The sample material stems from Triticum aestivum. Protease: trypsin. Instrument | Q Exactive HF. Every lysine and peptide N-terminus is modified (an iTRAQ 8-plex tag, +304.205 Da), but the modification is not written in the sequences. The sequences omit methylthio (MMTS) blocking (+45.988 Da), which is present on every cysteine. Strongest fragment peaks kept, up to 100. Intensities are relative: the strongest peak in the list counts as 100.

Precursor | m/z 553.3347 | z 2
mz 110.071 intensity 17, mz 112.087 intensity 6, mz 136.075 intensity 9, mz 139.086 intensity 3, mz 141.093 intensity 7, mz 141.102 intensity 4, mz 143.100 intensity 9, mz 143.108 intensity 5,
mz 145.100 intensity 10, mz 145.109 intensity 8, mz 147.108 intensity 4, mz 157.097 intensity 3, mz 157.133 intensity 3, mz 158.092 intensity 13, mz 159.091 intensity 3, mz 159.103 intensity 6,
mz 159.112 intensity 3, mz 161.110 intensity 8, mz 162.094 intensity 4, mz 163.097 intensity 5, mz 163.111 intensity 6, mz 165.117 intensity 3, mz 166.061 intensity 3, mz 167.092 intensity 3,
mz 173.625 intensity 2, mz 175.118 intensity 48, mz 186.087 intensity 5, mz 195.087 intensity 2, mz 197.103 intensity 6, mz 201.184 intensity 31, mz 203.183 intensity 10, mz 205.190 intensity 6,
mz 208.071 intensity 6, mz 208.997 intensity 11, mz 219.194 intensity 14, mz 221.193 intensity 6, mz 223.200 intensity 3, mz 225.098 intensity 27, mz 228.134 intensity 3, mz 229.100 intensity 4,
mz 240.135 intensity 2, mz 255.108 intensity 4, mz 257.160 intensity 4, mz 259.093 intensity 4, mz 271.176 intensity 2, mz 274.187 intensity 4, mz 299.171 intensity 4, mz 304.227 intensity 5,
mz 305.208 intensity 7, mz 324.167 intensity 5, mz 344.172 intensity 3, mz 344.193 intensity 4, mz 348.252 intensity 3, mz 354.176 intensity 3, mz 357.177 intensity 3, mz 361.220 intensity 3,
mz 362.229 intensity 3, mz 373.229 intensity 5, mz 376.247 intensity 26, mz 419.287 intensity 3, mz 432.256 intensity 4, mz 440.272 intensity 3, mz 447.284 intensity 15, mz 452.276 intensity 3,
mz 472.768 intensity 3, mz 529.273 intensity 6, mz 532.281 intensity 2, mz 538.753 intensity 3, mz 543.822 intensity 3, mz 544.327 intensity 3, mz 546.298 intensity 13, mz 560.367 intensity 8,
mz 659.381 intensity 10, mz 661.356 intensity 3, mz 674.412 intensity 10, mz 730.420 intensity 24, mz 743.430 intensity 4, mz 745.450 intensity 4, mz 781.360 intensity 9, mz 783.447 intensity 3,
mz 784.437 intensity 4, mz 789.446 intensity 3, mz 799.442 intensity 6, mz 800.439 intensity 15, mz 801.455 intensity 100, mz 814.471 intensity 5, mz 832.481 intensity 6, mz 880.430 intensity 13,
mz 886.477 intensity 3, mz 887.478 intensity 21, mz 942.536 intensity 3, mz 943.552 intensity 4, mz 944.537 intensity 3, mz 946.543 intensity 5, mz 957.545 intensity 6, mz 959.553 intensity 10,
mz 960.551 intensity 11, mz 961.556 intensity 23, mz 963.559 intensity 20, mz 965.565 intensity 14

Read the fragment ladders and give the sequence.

Since the precursor at m/z 553.3347 has charge 2+, its neutral mass is 1104.655 Da.

y-ion series, C-terminus onward, starting at 19.018 (water plus a proton):
y1 175.118: +156.100 = R
y2 274.187: +99.069 = V
y3 361.220: +87.033 = S
y4 432.256: +71.036 = A
y5 546.298: +114.042 = N
y6 659.381: +113.083 = L/I
y7 730.420: +71.039 = A
Step from the last y ion to MH+: 375.24 = A with the terminal +304.21

The b-ion series, read from the N-terminus, with a start of 1.007 (one proton):
b1 376.247: +375.240 = A with the terminal +304.21
b2 447.284: +71.037 = A
b3 560.367: +113.083 = L/I
b4 674.412: +114.045 = N
b5 745.450: +71.038 = A
b6 832.481: +87.031 = S
Last b ion to MH+ minus water: 255.17 = maybe R + V; order not shown

The peptide that matches is AAINASVR, with a calculated mass of 1104.656 Da. The masses do not tell L from I, so that choice is not read from the ladders.

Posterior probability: 0.99
Peak annotations:
175.118 y1
376.247 b1
730.420 y7
447.284 b2
546.298 y5
158.092 y1-NH3
659.381 y6
674.412 b4
560.367 b3
112.087 imm. R-NH3
529.273 y5-NH3
832.481 b6
814.471 b6-H2O
344.193 y3-NH3
745.450 b5
432.256 y4
257.160 y2-NH3
299.171 int AIN
274.187 y2
419.287 a2
361.220 y3
544.327 prec-H2O++
348.252 a1